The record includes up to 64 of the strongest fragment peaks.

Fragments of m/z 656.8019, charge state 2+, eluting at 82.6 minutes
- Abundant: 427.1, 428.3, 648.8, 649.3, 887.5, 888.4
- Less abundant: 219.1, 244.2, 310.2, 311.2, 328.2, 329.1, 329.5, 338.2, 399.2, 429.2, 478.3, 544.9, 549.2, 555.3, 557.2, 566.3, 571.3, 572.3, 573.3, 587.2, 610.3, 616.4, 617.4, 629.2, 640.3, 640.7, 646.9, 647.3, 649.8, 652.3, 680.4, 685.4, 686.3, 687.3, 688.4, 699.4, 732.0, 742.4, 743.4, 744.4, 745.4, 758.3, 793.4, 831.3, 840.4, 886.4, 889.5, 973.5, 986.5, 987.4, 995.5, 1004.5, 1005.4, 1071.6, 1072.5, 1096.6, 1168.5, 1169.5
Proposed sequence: (+27.99)-IGEVGSGPDYYK [tentative, 40%]
Precursor neutral mass: 1311.589 Da
Peak annotations:
427.1  b4
328.2  b3
310.2  y2
571.3  b6
742.4  y6
886.4  y8
610.3  b7-H2O
399.2  a4
840.4  b9
685.4  y5

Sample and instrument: Organism: Prymnesium parvum. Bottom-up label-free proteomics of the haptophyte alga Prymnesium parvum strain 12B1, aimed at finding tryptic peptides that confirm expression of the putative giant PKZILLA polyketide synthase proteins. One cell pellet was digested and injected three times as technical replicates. Sample details: strain: 12B1; material: lyophilized cell pellet; extract: tryptic peptides (urea/SDS lysate). The peptides come from proteins digested with trypsin. The spectra come from Orbitrap Fusion, and fragmentation was by CID. Expect fragment mass errors of up to 0.5 m/z.